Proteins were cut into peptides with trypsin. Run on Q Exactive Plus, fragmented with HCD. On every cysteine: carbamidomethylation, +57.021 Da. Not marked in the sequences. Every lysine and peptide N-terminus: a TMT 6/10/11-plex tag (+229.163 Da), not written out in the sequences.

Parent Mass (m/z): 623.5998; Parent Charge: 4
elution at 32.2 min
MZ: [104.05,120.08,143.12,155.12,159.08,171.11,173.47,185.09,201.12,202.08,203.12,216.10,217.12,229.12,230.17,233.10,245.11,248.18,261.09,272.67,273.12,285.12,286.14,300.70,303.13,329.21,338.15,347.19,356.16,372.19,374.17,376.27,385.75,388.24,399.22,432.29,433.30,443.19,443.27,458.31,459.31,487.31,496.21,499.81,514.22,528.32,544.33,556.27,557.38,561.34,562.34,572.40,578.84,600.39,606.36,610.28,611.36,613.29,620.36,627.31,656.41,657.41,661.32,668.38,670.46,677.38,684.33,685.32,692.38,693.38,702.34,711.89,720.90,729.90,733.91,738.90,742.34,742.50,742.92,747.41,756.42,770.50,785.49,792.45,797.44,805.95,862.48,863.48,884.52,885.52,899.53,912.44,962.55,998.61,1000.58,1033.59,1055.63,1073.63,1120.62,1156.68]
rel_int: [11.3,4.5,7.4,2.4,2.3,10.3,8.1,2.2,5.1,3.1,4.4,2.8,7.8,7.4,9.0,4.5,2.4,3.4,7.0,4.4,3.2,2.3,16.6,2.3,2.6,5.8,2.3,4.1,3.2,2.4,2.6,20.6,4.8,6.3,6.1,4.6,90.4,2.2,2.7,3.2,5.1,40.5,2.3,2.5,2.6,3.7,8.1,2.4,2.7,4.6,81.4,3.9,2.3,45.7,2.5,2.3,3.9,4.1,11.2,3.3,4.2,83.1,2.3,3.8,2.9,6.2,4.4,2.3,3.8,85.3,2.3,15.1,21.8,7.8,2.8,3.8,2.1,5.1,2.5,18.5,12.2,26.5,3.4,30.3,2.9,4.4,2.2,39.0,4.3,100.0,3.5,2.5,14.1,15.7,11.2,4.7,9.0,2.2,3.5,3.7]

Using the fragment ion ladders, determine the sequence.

The uncharged mass of the precursor at m/z 623.5998 (4+) is 2490.370 Da.

The y ladder begins at 19.018 (water plus a proton) and is read from the C-terminus:
y1 376.27: +357.25 = K(+229.16)
y2 433.30: +57.03 = G
y3 562.34: +129.04 = E
y4 693.38: +131.04 = M
y5 792.45: +99.07 = V
y6 863.48: +71.03 = A
y7 962.55: +99.07 = V
y8 1033.59: +71.04 = A
y9 1120.62: +87.03 = S
From the end of the y ladder to the whole peptide (MH+): 1370.76 = residues left unassigned

The b ladder begins at 1.007 (a proton) and is read from the N-terminus:
b2 388.24: +387.23 = a gap that may be A + S, or G + T, after taking off the terminal +229.16 (this step gives no order)
b3 487.31: +99.07 = V
b4 600.39: +113.08 = L/I
b5 657.41: +57.02 = G
b6 770.50: +113.09 = L/I
b7 885.52: +115.02 = D
b8 998.61: +113.09 = L/I
b9 1055.63: +57.02 = G
b10 1156.68: +101.05 = T

Between the cleavages of b 1156.68 and y 1120.62, by the precursor mass: 215.08 = a gap that may be N + T, or Q + S (this step gives no order)

Reading, N- to C-terminus: (387.23 Da)VLGLDLGT(215.08 Da)SAVAVMEGK (unresolved stretches are given as masses). Read L as L or I.

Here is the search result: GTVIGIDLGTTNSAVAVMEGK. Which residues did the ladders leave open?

[TMT6plex]-GT accounts for the 387.23 gap (calc. 387.232).
TN accounts for the 215.08 gap (calc. 215.091).
Whole peptide: calculated 2490.377 Da, measured 2490.370.

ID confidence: firm, 99%
Fragment matches:
Imm-M 104.05
internal-IG-CO 143.12
internal-GT 159.08
internal-IG 171.11
internal-TV 201.12
internal-NS 202.08
internal-TN 216.10
internal-ID 229.12
tag ion 230.17
internal-ME-CO 233.10
internal-ME 261.09
y3-H2O²⁺ 272.67
internal-NSA 273.12
internal-TNS-H2O 285.12
internal-GID 286.14
internal-TNS 303.13
y4²⁺ 347.19
internal-NSAV 372.19
internal-GTTN 374.17
y1 376.27
b2 388.24
internal-IGID 399.22
y2 433.30
a3 459.31
b3 487.31
y3-H2O 544.33
y3 562.34
a4 572.40
b4 600.39
b5 657.41
y4 693.38
a6 742.50
b6 770.50
y5 792.45
y6 863.48
b7 885.52
y7 962.55
b8 998.61
y8 1033.59
b9 1055.63
y9 1120.62
b10 1156.68